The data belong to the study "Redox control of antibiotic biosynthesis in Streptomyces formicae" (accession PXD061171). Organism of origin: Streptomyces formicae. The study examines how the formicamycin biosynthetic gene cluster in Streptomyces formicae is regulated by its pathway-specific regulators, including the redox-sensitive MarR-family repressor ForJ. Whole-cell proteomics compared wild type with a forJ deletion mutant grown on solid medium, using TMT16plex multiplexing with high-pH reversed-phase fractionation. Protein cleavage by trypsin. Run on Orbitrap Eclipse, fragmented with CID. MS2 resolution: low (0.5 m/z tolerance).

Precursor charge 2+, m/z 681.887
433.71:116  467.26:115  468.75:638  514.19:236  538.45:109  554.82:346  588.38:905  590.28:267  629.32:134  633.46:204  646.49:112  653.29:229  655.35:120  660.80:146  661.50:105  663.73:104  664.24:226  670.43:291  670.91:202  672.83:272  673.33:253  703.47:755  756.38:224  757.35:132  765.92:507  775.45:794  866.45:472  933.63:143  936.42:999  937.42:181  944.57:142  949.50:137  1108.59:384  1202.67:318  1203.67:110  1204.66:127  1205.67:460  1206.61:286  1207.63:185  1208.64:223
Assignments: y6 588.38, y7 +D 703.47, y9 +IQ 944.57, b4 775.45, b6 +TG 933.63, b2-H2O 514.19, precursor-H2O^2+ 672.83
Top hit: [TMTpro]-NIQDTGAALR
P(correct): 0.90
Modified residues: a TMTpro tag on the N-terminus | Elemental formula: C51[13C]7H100N16[15N]2O19 | Calculated monoisotopic mass: 1361.7588 Da | Protein match: Demethylmenaquinone methyltransferase (menG, A0A291QDY9) | Protein positions: 124-133 | Organism: Streptomyces formicae | Order taken from the database: I2-Q3, T5-G6, A7-R10